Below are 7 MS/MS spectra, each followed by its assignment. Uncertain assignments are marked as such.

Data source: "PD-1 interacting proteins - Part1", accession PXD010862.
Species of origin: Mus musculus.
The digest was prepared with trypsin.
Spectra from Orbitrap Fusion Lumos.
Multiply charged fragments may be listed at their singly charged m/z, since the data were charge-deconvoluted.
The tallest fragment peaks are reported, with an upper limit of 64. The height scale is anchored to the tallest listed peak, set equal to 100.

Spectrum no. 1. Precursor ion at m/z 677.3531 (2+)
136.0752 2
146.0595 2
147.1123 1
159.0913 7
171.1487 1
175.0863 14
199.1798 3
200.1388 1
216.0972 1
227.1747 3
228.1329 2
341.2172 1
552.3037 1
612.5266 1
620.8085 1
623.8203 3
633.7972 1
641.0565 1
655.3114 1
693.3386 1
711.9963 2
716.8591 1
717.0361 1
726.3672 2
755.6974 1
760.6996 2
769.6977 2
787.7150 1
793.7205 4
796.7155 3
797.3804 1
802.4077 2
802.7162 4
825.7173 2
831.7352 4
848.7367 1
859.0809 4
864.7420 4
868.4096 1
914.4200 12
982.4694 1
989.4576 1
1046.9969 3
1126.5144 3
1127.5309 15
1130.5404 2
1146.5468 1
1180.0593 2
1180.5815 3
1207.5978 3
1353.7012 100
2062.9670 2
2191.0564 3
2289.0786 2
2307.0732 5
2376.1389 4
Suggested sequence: ILNVPQDLYEK and a sodium ion in place of a proton (+21.982 Da), position not fixed by the fragments [strong]
Peak assignments: {"Y immonium": 136.0752, "y1": 147.1123, "a2": 199.1798, "b2": 227.1747, "b3": 341.2172, "y4": 552.3037, "y10++": 620.8085, "b7": 802.4077, "y7": 914.4200, "y9": 1127.5309, "b10": 1207.5978, "precursor": 1353.7012}

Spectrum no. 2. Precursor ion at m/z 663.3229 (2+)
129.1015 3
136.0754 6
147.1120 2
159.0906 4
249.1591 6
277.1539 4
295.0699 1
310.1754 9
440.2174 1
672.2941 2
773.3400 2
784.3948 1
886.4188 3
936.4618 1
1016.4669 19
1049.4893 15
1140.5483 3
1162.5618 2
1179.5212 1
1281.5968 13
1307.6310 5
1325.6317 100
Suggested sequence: YLYLTPQDYK and a sodium ion in place of a proton (+21.982 Da), position not fixed by the fragments [strong]
Peak assignments: {"y1-H2O": 129.1015, "Y immonium": 136.0754, "y1": 147.1120, "a2": 249.1591, "b2": 277.1539, "y2": 310.1754, "b3": 440.2174, "y5": 672.2941, "y6": 773.3400, "y7": 886.4188, "b8": 1016.4669, "y8": 1049.4893, "y9": 1162.5618, "b9": 1179.5212, "precursor": 1325.6317}

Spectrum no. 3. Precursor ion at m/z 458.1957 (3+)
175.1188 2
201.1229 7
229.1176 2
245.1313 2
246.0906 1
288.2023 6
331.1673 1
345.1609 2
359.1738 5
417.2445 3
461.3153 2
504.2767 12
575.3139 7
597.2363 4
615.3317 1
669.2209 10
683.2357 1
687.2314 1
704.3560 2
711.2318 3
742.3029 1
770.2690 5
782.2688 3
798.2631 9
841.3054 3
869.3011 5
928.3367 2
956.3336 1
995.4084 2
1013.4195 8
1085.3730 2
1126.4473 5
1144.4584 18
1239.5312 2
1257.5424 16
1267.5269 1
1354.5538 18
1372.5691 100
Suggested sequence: DLMVGDEASELR with a calcium ion in place of two protons (+37.947 Da) (unlocalised) [strong]
Peak assignments: {"y1": 175.1188, "a2": 201.1229, "b2": 229.1176, "LM internal": 245.1313, "y2": 288.2023, "y3": 417.2445, "y4": 504.2767, "y5": 575.3139, "b6": 669.2209, "y6": 704.3560, "a7": 770.2690, "b7": 798.2631, "a8": 841.3054, "b8": 869.3011, "a9": 928.3367, "b9": 956.3336, "y9-H2O": 995.4084, "y9": 1013.4195, "b10": 1085.3730, "y10-H2O": 1126.4473, "y10": 1144.4584, "y11-H2O": 1239.5312, "y11": 1257.5424, "precursor": 1372.5691}

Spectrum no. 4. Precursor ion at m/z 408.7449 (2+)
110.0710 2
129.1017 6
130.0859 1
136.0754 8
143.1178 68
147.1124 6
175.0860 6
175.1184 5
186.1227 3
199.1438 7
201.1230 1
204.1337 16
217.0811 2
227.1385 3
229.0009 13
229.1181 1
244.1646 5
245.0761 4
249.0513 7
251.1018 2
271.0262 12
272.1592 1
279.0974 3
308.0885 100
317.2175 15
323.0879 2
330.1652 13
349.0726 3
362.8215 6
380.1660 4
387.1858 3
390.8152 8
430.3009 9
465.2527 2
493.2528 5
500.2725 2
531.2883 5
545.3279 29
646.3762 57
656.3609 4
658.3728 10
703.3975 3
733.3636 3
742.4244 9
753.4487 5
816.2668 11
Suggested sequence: (cam)-ITDIIGK [moderate]
Peak assignments: {"y1-H2O": 129.1017, "y1-NH3": 130.0859, "a1": 143.1178, "y1": 147.1124, "y2-H2O": 186.1227, "DI-CO internal": 201.1230, "y2": 204.1337, "TD internal": 217.0811, "DI internal": 229.1181, "a2": 244.1646, "b2": 272.1592, "y3": 317.2175, "TDI internal": 330.1652, "b3": 387.1858, "y4": 430.3009, "b4": 500.2725, "y5": 545.3279, "y6": 646.3762}

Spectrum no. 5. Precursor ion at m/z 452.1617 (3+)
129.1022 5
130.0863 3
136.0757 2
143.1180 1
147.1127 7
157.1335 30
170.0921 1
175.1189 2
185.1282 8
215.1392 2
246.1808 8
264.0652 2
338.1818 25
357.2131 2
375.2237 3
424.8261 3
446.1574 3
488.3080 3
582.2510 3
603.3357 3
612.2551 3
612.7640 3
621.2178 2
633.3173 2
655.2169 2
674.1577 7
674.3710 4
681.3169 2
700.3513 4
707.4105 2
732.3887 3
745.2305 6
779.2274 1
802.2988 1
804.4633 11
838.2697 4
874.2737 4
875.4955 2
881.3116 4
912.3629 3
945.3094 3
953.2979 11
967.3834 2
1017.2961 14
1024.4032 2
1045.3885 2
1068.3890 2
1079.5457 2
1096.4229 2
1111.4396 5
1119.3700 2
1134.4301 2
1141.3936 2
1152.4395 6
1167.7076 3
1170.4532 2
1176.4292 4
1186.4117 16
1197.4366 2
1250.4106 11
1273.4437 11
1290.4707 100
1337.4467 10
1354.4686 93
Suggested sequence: unknown

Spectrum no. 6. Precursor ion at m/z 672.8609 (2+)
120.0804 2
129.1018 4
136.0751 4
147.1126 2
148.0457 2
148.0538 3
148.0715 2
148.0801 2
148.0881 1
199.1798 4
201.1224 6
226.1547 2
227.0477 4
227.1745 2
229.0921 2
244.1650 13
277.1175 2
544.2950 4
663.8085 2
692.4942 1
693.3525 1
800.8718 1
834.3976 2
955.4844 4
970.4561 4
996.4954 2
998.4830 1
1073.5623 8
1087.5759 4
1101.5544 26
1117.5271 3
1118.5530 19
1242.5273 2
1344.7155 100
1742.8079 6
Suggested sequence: LLYAFAEATVPK + a sodium ion in place of a proton (+21.982 Da) (site open) [weak]
Peak assignments: {"F immonium": 120.0804, "y1-H2O": 129.1018, "Y immonium": 136.0751, "y1": 147.1126, "a2": 199.1798, "y2-H2O": 226.1547, "b2": 227.1745, "y2": 244.1650, "y9": 955.4844, "a10": 1073.5623, "b10": 1101.5544, "y10": 1118.5530, "precursor": 1344.7155}

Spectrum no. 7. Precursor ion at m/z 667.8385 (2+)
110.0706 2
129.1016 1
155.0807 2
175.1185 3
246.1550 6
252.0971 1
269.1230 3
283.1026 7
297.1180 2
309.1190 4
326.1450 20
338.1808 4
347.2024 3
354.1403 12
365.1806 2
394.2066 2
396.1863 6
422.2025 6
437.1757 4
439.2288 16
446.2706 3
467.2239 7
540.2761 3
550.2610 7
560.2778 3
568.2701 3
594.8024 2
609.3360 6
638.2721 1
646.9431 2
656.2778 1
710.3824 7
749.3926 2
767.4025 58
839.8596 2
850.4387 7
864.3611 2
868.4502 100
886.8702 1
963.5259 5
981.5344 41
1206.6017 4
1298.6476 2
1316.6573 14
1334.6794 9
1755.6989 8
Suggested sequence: QGEGLAPRYSTR [very weak]; else QQKAVDPLEER with a sodium ion in place of a proton (+21.982 Da); the site is not settled [very weak]
Peak assignments, taking the likeliest candidate: {"y1": 175.1185, "b3-H2O": 297.1180, "b4-H2O": 354.1403, "b5-H2O": 467.2239, "y11-H2O++": 594.8024, "y7": 850.4387, "y8": 963.5259, "y11": 1206.6017, "precursor": 1334.6794}